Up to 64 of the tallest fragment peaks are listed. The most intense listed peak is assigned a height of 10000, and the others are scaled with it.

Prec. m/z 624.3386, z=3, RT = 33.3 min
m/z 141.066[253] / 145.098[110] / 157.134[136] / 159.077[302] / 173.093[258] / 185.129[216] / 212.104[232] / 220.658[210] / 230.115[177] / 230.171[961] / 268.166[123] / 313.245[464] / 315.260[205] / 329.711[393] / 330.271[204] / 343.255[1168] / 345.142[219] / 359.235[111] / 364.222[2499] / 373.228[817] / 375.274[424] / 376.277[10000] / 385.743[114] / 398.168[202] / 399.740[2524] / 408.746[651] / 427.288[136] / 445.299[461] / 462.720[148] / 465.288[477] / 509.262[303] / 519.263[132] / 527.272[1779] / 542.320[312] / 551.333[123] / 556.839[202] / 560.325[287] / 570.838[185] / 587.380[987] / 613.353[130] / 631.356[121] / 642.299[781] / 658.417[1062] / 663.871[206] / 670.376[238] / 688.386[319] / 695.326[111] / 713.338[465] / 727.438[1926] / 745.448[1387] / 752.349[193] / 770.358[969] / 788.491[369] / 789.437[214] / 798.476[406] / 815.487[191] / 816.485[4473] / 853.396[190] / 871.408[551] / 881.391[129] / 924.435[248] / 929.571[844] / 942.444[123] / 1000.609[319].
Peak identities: y1 (376.277) | y2 (527.272) | y3 (642.299) | y4 (713.338) | y5 (770.358) | y6 (871.408) | y7 (942.444) | b1 (343.255) | b3 (587.380) | b4 (658.417) | b5 (745.448) | b6 (816.485) | b7 (929.571) | b8 (1000.609) | y2-H2O (509.262) | y4-H2O (695.326) | y5-H2O (752.349) | y6-H2O (853.396) | y7-H2O (924.435) | y7-H2O++ (462.720) | y8-H2O++ (519.263) | b5-H2O (727.438) | b6-H2O (798.476) | a1 (315.260) | a6 (788.491) | int AS-H2O (141.066) | int AT-CO (145.098) | int AL-CO (157.134) | int AS (159.077) | int AT (173.093) | int AL (185.129) | int ASA-H2O (212.104) | int ASA (230.115) | int TGAD (345.142) | cleaved tag (230.171)
What it could be:
#1 (+229.16)-LPFASALATGADC(+47.98)K(+229.16): 90%
Mods: a TMT 6/10/11-plex tag on the N-terminus, trioxidation on C13 and a TMT 6/10/11-plex tag on K14; Precursor error: +1.5 ppm; Share of listed intensity explained: 72%; Bond coverage: 12 of 13; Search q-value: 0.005; Order not fixed by the main ion series: P2-F3

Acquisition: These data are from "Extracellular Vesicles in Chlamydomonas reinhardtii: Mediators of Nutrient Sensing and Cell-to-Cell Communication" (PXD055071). organism=Chlamydomonas reinhardtii. The study examines extracellular vesicles released by the green microalga Chlamydomonas reinhardtii at different growth stages and under nitrogen depletion. EV proteomes were compared across logarithmic growth, nitrogen depletion and plateau (stationary) stage cultures, each in triplicate. The peptides come from proteins digested with trypsin. The fragmentation method was HCD, and the measurements were made on Orbitrap Fusion.